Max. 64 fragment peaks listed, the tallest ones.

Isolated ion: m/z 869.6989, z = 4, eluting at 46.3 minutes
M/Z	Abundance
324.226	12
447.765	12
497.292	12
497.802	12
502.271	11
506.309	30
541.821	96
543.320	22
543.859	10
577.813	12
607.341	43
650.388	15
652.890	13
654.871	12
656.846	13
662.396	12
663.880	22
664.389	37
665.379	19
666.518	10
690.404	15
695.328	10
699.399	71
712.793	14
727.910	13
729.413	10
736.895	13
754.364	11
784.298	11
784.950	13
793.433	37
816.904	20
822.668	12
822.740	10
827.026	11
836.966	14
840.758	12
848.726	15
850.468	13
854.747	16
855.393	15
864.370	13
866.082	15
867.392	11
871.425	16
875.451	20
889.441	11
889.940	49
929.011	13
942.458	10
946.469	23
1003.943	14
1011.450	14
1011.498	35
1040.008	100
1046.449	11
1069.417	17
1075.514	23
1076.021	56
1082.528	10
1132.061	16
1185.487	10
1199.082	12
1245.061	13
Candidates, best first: {"LRPIIMTSVAMIAGMLPMAIGHGEGGDQVSPLGR": "toss-up"}
Fragment annotation:
y18^2+	889.441
y20^2+	1011.498
y21^2+	1040.008
y22^2+	1075.514
y23^2+	1132.061
b9^2+	506.309
b10^2+	541.821
b11^2+	607.341
b12^2+	663.880
b13^2+	699.399
b14^2+	727.910
b15^2+	793.433
b8-H2O^2+	447.765
b9-H2O^2+	497.292
b12-H2O^2+	654.871
b13-H2O^2+	690.404
int(PII)	324.226
y22^2+ isotope	1076.021

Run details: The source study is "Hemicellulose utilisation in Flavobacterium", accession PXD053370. The sample derives from Flavobacterium sp. F52. Proteins were digested with trypsin. The instrument in this experiment was Orbitrap Fusion.